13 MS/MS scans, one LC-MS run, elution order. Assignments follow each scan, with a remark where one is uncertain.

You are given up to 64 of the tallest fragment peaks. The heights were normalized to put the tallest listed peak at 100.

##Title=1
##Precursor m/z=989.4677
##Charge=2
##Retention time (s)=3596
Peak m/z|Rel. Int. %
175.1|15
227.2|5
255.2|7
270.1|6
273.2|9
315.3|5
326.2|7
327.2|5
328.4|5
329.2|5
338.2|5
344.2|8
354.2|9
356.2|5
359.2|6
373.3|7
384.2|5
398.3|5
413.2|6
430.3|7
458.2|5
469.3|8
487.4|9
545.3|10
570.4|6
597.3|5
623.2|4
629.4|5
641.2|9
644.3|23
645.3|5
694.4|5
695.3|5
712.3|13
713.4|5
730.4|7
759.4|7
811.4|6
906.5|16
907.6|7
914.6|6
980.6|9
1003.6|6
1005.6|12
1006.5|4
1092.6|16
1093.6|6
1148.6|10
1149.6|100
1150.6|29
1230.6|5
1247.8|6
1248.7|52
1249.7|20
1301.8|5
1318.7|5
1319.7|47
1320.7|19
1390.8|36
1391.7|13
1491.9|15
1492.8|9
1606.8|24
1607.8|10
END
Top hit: GTGGVDTAAVGSVFDVSN[Ammonia-loss]ADR
Assignment confidence: tentative
Also possible: none in contention
Peak identities: y1 at 175.1, b4-H2O at 255.2, b4 at 273.2, y3-NH3 or a5 at 344.2, b5-H2O at 354.2, y4 at 458.2, b6-H2O at 469.3, b6 at 487.4, y5 at 545.3, b7-H2O at 570.4, y6 at 644.3, y6 iso1 at 645.3, b9-H2O at 712.3, b9 at 730.4, y7 at 759.4, b10-H2O at 811.4, y8 at 906.5, y8 iso1 at 907.6, p-H2O^2 at 980.6, y9 at 1005.6, y9 iso1 at 1006.5, y10 at 1092.6, y10 iso1 at 1093.6, y11 at 1149.6, y11 iso1 at 1150.6, y12-H2O at 1230.6, y12 at 1248.7, y12 iso1 at 1249.7, y13-H2O at 1301.8, y13 at 1319.7, y13 iso1 at 1320.7, y14 at 1390.8, y14 iso1 at 1391.7, y15 at 1491.9, y15 iso1 at 1492.8, y16 at 1606.8, y16 iso1 at 1607.8

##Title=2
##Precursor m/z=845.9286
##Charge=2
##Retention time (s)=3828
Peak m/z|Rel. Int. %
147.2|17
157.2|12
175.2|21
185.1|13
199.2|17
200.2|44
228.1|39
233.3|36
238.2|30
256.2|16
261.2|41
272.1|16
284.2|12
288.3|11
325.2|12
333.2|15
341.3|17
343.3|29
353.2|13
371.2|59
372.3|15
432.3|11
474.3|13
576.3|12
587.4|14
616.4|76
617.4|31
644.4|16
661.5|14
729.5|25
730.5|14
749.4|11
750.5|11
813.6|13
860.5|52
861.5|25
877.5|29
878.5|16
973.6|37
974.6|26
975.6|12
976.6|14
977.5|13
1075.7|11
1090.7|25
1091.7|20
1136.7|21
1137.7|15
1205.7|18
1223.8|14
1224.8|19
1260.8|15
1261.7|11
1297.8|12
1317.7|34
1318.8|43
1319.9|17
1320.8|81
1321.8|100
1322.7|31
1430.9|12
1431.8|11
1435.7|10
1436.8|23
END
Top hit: [Formyl]-KVDPSYLMLPGESAR
Assignment confidence: leaning
Also possible: K[Formyl]VDPSYLMLPGESAR - doubtful
Peak identities under the best match: b1 at 157.2, y1 at 175.2, a2 or y2-H2O at 228.1, b2-H2O at 238.2, b2 at 256.2, y3 at 333.2, a3 at 343.3, b3-H2O at 353.2, b3 at 371.2, b3 iso1 at 372.3, y6 at 616.4, y6 iso1 at 617.4, y7 at 729.5, y7 iso1 at 730.5, y8 at 860.5, y8 iso1 at 861.5, y9 at 973.6, y9 iso1 at 974.6, b9 at 1075.7, y10 at 1136.7, y10 iso1 at 1137.7, y11-H2O at 1205.7, y11 at 1223.8, y12 at 1320.8, y13 at 1435.7

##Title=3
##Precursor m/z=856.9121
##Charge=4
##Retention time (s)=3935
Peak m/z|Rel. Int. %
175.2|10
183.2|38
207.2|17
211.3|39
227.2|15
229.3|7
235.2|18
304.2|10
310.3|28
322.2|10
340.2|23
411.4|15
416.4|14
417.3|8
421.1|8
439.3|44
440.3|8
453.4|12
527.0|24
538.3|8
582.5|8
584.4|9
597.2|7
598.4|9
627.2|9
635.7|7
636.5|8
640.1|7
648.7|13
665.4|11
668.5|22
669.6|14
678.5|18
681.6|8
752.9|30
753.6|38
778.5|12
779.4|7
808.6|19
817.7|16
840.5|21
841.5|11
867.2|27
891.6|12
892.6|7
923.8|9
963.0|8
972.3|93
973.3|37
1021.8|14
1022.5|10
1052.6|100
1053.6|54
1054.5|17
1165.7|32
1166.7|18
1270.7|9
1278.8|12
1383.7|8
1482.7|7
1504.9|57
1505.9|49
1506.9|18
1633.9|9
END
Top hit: YASIC[Glutathione]QQNGIVPIVEPEILPDGDHDLKR
Assignment confidence: leaning
Also possible: none in contention
Peak identities: y1 at 175.2, a2 at 207.2, b2 at 235.2, b3-H2O at 304.2, b3 at 322.2, y3 at 416.4, y7^2 at 421.1, y9^2 at 527.0, y11^2 at 640.1, y17^3 at 648.7, y5 at 668.5, y18^3 at 681.6, y13^2 at 752.9, y14-H2O^2 at 808.6, y14^2 at 817.7, y7 at 840.5, y7 iso1 at 841.5, y15^2 at 867.2, y16^2 at 923.8, y17^2 at 972.3, y18^2 at 1021.8, y9 at 1052.6, y9 iso1 at 1053.6, y10 at 1165.7, y10 iso1 at 1166.7, b9 at 1270.7, y11 at 1278.8, b10 at 1383.7, b11 at 1482.7, y13 at 1504.9, y13 iso1 at 1505.9, y14 at 1633.9

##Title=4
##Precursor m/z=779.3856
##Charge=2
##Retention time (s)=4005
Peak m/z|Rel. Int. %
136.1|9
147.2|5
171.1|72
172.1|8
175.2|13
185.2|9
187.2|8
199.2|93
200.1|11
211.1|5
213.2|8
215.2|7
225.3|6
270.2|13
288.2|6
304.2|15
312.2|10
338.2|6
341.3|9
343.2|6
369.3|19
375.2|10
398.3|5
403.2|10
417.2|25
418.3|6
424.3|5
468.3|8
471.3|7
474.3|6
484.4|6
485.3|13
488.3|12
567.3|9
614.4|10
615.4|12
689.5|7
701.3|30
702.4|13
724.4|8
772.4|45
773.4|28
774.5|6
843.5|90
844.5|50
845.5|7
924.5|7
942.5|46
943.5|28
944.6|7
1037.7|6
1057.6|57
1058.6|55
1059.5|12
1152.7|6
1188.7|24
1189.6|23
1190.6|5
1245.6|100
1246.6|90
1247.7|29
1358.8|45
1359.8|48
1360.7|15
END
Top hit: VVIGMDVAASEFYR picked at isotope +1
Assignment confidence: leaning
Also possible: none in contention
Peak identities: immonium Y at 136.1, a2 at 171.1, y1 at 175.2, b2 at 199.2, b3 at 312.2, y2 at 338.2, a4 at 341.3, b4 at 369.3, y3-NH3 at 468.3, y3 at 485.3, y4 at 614.4, b6 at 615.4, y5 at 701.3, y5 iso1 at 702.4, y6 at 772.4, y6 iso1 at 773.4, y7 at 843.5, y7 iso1 at 844.5, y8-H2O at 924.5, y8 at 942.5, y9 at 1057.6, y10 at 1188.7, y11 at 1245.6, y11 iso1 at 1246.6, y12 at 1358.8, y12 iso1 at 1359.8

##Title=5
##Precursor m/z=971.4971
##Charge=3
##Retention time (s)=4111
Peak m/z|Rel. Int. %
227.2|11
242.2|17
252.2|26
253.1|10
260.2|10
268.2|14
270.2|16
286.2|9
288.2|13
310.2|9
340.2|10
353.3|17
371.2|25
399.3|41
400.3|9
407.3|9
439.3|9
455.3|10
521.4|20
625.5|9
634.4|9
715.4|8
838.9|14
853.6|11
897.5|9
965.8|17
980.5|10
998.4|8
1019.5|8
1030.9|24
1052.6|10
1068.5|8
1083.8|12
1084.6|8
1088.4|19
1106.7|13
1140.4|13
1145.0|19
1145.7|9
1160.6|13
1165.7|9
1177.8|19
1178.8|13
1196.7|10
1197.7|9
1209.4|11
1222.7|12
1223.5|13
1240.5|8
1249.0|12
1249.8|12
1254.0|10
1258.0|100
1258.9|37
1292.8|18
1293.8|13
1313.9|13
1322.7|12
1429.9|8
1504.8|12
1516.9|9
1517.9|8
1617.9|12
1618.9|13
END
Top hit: [Formyl]-KIEPELDGSAQVTSHDASTNGLINFIK
Assignment confidence: leaning
Also possible: K[Formyl]IEPELDGSAQVTSHDASTNGLINFIK - doubtful
Peak identities under the best match: a2 or y2-H2O at 242.2, b2-H2O at 252.2, y2 at 260.2, b2 at 270.2, a3 at 371.2, b3 at 399.3, b3 iso1 at 400.3, y3 at 407.3, y4 at 521.4, b5 at 625.5, y5 at 634.4, y13^2 at 715.4, y24^3 at 838.9, b7 at 853.6, p-H2O^3 at 965.8, y9 at 1019.5, y20^2 at 1030.9, b10 at 1068.5, b21^2 at 1083.8, y21^2 at 1088.4, y10 at 1106.7, b22^2 at 1140.4, y22^2 at 1145.0, y11-NH3 at 1160.6, y11 at 1177.8, y11 iso1 at 1178.8, b11 or b23^2 at 1196.7, y23^2 at 1209.4, y24^2 at 1258.0, y12 at 1292.8, y12 iso1 at 1293.8, y13 at 1429.9, y14 at 1516.9, y14 iso1 at 1517.9, y15 at 1617.9, y15 iso1 at 1618.9

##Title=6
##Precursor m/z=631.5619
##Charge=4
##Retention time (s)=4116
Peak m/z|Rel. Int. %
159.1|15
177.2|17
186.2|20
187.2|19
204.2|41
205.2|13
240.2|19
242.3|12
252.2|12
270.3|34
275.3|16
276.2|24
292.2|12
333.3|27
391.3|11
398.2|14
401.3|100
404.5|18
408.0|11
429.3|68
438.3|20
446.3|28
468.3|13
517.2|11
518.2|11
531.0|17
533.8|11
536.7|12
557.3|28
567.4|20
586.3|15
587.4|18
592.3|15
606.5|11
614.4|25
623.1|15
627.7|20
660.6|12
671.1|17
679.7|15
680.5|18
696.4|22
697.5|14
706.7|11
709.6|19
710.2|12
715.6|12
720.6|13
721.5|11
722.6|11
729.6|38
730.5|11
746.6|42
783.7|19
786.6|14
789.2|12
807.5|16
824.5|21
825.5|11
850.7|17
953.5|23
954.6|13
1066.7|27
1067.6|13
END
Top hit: [Formyl]-LQQFFNHHMFVLEQEEYKK
Assignment confidence: fairly confident
Also possible: none in contention
Mods: formylation on the N-terminus
Calculated monoisotopic mass: 2522.2053 Da
Error: +5.2 ppm
Explained intensity: 29%
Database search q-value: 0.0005
Order not shown by the fragments: L1-Q2, F4-M9, F10-V11
Peak identities: a2 at 242.3, b2-H2O at 252.2, b2 at 270.3, y2 at 275.3, b3 at 398.2, y3 at 438.3, y4 at 567.4, b9^2 at 606.5, b10-H2O^2 at 671.1, y5 at 696.4, b11-H2O^2 at 720.6, b11^2 at 729.6, y6-NH3 at 807.5, y6 at 824.5, y6 iso1 at 825.5, b13^2 or y13-H2O^2 at 850.7, y7 at 953.5, y7 iso1 at 954.6, y8 at 1066.7, y8 iso1 at 1067.6

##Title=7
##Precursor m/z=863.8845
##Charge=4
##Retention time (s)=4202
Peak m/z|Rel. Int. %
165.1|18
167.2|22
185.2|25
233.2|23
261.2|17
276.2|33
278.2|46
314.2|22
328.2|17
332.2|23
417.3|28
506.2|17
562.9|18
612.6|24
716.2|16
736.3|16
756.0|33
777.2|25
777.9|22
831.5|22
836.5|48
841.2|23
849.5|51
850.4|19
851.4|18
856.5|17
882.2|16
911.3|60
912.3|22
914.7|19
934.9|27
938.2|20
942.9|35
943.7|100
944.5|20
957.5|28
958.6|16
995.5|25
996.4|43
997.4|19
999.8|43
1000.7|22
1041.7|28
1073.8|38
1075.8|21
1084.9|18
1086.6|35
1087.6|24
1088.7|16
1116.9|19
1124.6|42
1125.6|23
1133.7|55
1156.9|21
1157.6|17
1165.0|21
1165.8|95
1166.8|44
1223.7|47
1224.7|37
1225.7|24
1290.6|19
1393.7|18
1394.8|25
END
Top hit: C[Glutathione]PETLFQPSFIGM[Oxidation]ESAGIHETTYNSIMK
Assignment confidence: fairly confident
Also possible: none in contention
Mods: glutathionylation on C1 and oxidation on M13
Calculated monoisotopic mass: 3451.5081 Da
Error: +0.2 ppm
Explained intensity: 39%
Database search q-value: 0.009
Order not shown by the fragments: C1-P2, E3-T4, S9-F10, E14-A16, G17-I18, T22-I26, M27-K28
Peak identities: y2-NH3 at 261.2, y2 at 278.2, b2 at 506.2, b7^2 at 562.9, y10^2 at 612.6, b4 at 736.3, b5-H2O at 831.5, y15^2 at 841.2, b5 at 849.5, b5 iso1 at 850.4, y7 at 856.5, y16^2 at 914.7, y17^2 at 942.9, y8 at 957.5, y8 iso1 at 958.6, b6 at 996.4, b6 iso1 at 997.4, y18^2 at 999.8, y9 at 1086.6, y9 iso1 at 1087.6, y20^2 at 1116.9, b7 at 1124.6, b7 iso1 at 1125.6, y10 at 1223.7, y10 iso1 at 1224.7, y12 at 1393.7

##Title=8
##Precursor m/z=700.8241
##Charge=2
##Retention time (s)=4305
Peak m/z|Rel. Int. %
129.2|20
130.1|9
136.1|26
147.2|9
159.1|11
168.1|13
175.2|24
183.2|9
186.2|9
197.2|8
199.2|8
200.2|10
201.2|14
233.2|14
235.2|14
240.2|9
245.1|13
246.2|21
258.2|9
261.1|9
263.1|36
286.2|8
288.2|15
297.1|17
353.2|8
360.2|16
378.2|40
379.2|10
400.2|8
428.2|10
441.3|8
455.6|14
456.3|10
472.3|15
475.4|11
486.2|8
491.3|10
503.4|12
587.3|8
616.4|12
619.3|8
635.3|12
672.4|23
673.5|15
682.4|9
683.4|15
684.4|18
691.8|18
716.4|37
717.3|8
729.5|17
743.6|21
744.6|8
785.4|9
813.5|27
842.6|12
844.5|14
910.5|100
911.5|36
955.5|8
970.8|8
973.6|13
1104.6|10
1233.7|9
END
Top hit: [Formyl]-SFDIPPPPMDEK
Assignment confidence: leaning
Also possible: S[Formyl]FDIPPPPMDEK - doubtful
Peak identities under the best match: y1-H2O at 129.2, y1 at 147.2, a2 at 235.2, b2-H2O at 245.1, y2-H2O at 258.2, b2 at 263.1, b3-H2O at 360.2, b3 at 378.2, b3 iso1 at 379.2, b4 at 491.3, y5 at 619.3, p-H2O^2 at 691.8, y6 at 716.4, y6 iso1 at 717.3, y7 at 813.5, y8 at 910.5, y8 iso1 at 911.5

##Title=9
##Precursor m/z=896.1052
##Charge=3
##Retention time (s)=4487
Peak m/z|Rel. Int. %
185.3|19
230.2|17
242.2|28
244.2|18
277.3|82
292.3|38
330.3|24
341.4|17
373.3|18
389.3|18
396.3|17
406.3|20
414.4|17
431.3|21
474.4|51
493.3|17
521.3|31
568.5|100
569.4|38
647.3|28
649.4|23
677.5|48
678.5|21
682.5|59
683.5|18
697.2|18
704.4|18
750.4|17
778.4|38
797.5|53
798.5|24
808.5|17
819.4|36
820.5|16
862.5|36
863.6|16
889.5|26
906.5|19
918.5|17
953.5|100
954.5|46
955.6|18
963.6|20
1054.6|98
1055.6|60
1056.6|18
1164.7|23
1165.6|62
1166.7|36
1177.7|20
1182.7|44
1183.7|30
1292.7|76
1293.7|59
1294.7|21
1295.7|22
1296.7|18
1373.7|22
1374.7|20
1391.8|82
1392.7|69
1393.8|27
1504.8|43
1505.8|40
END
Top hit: VFPLSC[Carbamidomethyl]AVQQYAWGKMGSNSEVAR picked at isotope +1
Assignment confidence: leaning
Also possible: none in contention
Peak identities: y4 at 474.4, y11^2 at 568.5, y13^2 at 697.2, b6 at 704.4, y14^2 at 778.4, y8 at 819.4, y8 iso1 at 820.5, y16^2 at 906.5, b17-H2O^2 at 953.5

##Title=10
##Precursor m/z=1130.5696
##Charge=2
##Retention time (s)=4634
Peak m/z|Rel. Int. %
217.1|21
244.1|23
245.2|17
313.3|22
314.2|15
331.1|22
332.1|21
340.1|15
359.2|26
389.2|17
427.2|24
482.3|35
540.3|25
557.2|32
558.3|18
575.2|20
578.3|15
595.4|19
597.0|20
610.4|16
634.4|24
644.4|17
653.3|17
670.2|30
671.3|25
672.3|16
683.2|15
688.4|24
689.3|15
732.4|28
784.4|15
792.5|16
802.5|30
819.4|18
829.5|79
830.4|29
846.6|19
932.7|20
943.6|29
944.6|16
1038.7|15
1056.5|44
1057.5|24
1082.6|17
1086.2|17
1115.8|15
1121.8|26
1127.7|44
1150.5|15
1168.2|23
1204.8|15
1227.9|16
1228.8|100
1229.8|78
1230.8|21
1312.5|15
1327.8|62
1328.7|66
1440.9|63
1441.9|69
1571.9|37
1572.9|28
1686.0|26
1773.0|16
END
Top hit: LMNESLMLVTALN[Deamidated]PHIGYDK
Assignment confidence: doubtful
Also possible: LMNESLMLVTALNPHIGYDK picked at isotope +1 - doubtful
Peak identities under the best match: a2 at 217.1, y2-H2O at 244.1, b3 at 359.2, y4 at 482.3, b5-H2O at 557.2, b5 at 575.2, y5-NH3 at 578.3, y5 at 595.4, b6 at 688.4, y6 at 732.4, b7-NH3 at 802.5, b7 at 819.4, y7 at 829.5, y7 iso1 at 830.4, y8 at 944.6, p-H2O^2 at 1121.8, y12 at 1328.7, y13 at 1441.9, y14 at 1572.9, y15 at 1686.0, y16 at 1773.0

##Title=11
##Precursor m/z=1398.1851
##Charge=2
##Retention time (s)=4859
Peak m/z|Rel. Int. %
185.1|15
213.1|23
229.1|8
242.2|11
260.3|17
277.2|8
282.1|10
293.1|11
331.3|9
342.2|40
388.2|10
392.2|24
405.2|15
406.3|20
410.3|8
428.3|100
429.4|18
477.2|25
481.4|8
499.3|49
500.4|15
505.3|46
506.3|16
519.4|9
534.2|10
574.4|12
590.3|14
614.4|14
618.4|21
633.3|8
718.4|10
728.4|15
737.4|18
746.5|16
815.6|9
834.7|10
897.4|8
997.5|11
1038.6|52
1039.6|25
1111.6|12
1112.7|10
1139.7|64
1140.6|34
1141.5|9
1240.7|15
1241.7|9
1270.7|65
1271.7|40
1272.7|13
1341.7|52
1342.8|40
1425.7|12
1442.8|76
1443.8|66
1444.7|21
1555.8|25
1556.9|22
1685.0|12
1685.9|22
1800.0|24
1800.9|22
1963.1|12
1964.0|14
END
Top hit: IVEYLQSYDEITAMTGD[Dehydrated]GVNDAPALK
Assignment confidence: leaning
Also possible: none in contention
Peak identities: a2 at 185.1, b2 at 213.1, y2-H2O at 242.2, y2 at 260.3, y3 at 331.3, b3 at 342.2, y4-H2O at 410.3, y4 at 428.3, y4 iso1 at 429.4, a4 at 477.2, y5-H2O at 481.4, y5 at 499.3, y5 iso1 at 500.4, b4 at 505.3, b4 iso1 at 506.3, y6 at 614.4, b5 at 618.4, a6 at 718.4, y7 or b6-H2O at 728.4, b6 at 746.5, b7-H2O at 815.6, y11 at 1038.6, y11 iso1 at 1039.6, b9 at 1111.6, b9 iso1 at 1112.7, y12 at 1139.7, y12 iso1 at 1140.6, b10 at 1240.7, b10 iso1 at 1241.7, y13 at 1270.7, y13 iso1 at 1271.7, y14 at 1341.7, y14 iso1 at 1342.8, y15-NH3 at 1425.7, y15 at 1442.8, y15 iso1 at 1443.8, y16 at 1555.8, y16 iso1 at 1556.9, y17 at 1685.0, y18 at 1800.0, y18 iso1 at 1800.9, y19 at 1963.1, y19 iso1 at 1964.0

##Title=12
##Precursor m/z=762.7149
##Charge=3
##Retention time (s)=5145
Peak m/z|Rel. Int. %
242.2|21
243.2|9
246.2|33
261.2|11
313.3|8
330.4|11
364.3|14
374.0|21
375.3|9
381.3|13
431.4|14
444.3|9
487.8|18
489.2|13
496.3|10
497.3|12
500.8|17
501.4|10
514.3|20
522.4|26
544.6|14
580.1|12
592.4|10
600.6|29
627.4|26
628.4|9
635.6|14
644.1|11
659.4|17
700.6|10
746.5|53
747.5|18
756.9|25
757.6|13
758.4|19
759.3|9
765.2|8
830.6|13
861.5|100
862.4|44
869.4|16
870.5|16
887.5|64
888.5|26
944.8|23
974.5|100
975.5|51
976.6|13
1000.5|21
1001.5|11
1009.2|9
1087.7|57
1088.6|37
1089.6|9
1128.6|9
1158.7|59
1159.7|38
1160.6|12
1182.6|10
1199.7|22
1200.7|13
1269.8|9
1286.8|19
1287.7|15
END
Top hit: [Formyl]-QNKDLMELQALIDSHFEAR
Assignment confidence: fairly confident
Also possible: none in contention
Mods: formylation on the N-terminus
Calculated monoisotopic mass: 2285.1110 Da
Error: +5.2 ppm
Explained intensity: 85%
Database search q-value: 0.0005
Order not shown by the fragments: Q1-K3, A18-R19
Peak identities: y2 at 246.2, y5^2 at 330.4, y6^2 at 374.0, y3 at 375.3, y7^2 at 431.4, b7^2 at 444.3, y8^2 at 487.8, b4-H2O at 496.3, b4-NH3 at 497.3, b8^2 at 500.8, b4 at 514.3, y4 at 522.4, y9^2 at 544.6, y10^2 at 580.1, b10^2 at 600.6, b5 at 627.4, b5 iso1 at 628.4, y11^2 at 644.1, y5 at 659.4, y12^2 at 700.6, y6 at 746.5, y6 iso1 at 747.5, p-H2O^3 at 756.9, b6 at 758.4, b6 iso1 at 759.3, y13^2 at 765.2, y14^2 at 830.6, y7 at 861.5, y7 iso1 at 862.4, b7-H2O at 869.4, b7 at 887.5, b7 iso1 at 888.5, y16^2 at 944.8, y8 at 974.5, y8 iso1 at 975.5, b8 at 1000.5, b8 iso1 at 1001.5, y9 at 1087.7, y9 iso1 at 1088.6, b9 at 1128.6, y10 at 1158.7, y10 iso1 at 1159.7, b10 at 1199.7, b10 iso1 at 1200.7, y11 at 1286.8, y11 iso1 at 1287.7

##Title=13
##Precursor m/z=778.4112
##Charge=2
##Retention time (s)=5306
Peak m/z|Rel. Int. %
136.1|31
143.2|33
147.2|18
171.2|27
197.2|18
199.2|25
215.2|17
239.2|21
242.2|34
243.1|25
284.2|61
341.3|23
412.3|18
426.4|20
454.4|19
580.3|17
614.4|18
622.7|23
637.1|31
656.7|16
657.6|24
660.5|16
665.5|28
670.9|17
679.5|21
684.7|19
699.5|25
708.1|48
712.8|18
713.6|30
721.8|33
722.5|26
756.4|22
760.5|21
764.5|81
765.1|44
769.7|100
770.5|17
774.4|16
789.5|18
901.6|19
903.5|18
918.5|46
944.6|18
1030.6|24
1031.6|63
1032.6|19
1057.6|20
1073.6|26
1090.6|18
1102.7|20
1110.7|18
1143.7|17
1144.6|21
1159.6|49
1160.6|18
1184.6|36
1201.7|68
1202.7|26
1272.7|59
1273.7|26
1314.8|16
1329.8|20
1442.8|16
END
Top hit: AGLLGLLEEMRD[Dehydrated]EK
Assignment confidence: tentative
Also possible: AGLLGLLEEMRDE[Dehydrated]K - doubtful
Peak identities under the best match: y1 at 147.2, b3 at 242.2, b5 at 412.3, y5 at 660.5, p-H2O^2 at 769.7, y6 at 789.5, y7 at 918.5, y8 at 1031.6, y8 iso1 at 1032.6, y9 at 1144.6, y10 at 1201.7, y10 iso1 at 1202.7, y11 at 1314.8

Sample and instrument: Sample: Homo sapiens. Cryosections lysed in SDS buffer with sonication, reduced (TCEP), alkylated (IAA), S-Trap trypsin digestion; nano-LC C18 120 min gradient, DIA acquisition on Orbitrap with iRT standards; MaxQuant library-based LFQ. The sample: material: skeletal muscle biopsy; clinical group: healthy (no neuromuscular disorder); extract: whole tissue protein lysate, tryptic digest. The proteins underwent trypsin digestion. Mass spectrometer Orbitrap Fusion Lumos, fragmentation HCD. Fragment tolerance: 0.5 m/z.